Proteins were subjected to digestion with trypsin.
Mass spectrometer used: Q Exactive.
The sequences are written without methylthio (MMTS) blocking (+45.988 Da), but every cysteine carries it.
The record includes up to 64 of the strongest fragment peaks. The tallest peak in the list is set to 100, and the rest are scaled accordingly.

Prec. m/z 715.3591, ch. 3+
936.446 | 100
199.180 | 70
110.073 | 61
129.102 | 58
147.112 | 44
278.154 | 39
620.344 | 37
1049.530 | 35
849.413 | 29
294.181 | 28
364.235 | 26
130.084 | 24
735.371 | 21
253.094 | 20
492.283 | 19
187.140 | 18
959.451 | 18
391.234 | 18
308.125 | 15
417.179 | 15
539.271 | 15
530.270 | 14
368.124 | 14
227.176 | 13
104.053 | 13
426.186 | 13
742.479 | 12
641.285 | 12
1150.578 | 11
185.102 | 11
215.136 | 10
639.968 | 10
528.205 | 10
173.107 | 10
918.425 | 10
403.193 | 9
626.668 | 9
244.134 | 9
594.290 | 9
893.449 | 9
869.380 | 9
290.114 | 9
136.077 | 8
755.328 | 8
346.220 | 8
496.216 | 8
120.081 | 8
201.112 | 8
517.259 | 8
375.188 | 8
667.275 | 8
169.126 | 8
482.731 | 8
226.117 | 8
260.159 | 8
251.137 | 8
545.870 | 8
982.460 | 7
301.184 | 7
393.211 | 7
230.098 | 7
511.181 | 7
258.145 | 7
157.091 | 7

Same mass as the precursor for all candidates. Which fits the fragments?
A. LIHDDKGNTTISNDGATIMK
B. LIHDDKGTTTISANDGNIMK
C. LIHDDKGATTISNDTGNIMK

Chosen: A (LIHDDKGNTTISNDGATIMK). Matched b and y ions: 15 for A, 7 for B and 7 for C.

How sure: high
Peak identities: 936.45 = y9; 199.18 = a2; 110.07 = immonium H; 129.10 = y1-H2O; 147.11 = y1; 278.15 = y2; 620.34 = y6; 1049.53 = y10; 849.41 = y8; 364.24 = b3; 735.37 = y7; 253.09 = internal HD; 492.28 = y4; 959.45 = y18++; 391.23 = y3; 539.27 = b10-H2O++; 227.18 = b2; 104.05 = immonium M; 1150.58 = y11; 639.97 = y18+++; 594.29 = b5; 893.45 = b8; 346.22 = b3-H2O; 496.22 = internal HDDK